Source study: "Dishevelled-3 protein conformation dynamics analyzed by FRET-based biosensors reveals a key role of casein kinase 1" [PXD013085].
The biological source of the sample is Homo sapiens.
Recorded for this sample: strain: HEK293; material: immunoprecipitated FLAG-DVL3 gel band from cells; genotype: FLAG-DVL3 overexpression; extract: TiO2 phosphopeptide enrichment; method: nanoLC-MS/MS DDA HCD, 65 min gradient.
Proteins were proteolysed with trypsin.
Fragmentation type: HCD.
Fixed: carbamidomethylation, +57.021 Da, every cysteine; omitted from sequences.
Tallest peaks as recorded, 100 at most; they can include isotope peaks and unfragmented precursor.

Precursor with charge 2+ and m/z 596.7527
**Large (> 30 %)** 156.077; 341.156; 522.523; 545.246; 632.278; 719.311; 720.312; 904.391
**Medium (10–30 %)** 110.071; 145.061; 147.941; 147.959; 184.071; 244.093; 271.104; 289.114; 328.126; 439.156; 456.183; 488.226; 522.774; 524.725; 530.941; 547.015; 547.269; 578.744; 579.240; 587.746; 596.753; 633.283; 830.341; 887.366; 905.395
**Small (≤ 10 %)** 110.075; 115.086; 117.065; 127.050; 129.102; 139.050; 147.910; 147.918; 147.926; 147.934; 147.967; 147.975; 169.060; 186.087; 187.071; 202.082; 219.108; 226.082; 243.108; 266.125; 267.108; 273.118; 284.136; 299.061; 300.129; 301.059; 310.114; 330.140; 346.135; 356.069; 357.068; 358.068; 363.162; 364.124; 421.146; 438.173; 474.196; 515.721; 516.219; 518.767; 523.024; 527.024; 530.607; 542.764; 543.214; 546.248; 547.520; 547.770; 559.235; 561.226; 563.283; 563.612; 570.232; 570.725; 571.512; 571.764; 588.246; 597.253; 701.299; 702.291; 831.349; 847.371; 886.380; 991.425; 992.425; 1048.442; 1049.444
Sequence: SGSGQSSGFGQHG
Confidence in the match: 75%
Alternative assignments: SGGSQSSGFGQHG (prob. 15%)
Two adjacent residues could be the other way round.
Measured neutral mass: 1191.491 Da
Labelled peaks for the first candidate: 904.39 y9, 545.25 y5, 341.16 y3, 587.75 p-H2O(2+), 145.06 b2, 110.07 immonium H, 289.11 b4, 596.75 p(2+), 184.07 internal GSG-H2O, 905.40 y9+i, 271.10 b4-H2O, 524.73 y11(2+), 887.37 y9-NH3, 588.25 p-H2O(2+)+i, 515.72 y11-H2O(2+), 597.25 p(2+)+i, 546.25 y5+i, 1048.44 y11, 516.22 y11-H2O(2+)+i, 117.07 a2, 330.14 internal GSGQ, 202.08 internal GSG, 273.12 internal SGQ, 559.24 b12(2+), 1049.44 y11+i, 127.05 b2-H2O, 886.38 y9-H2O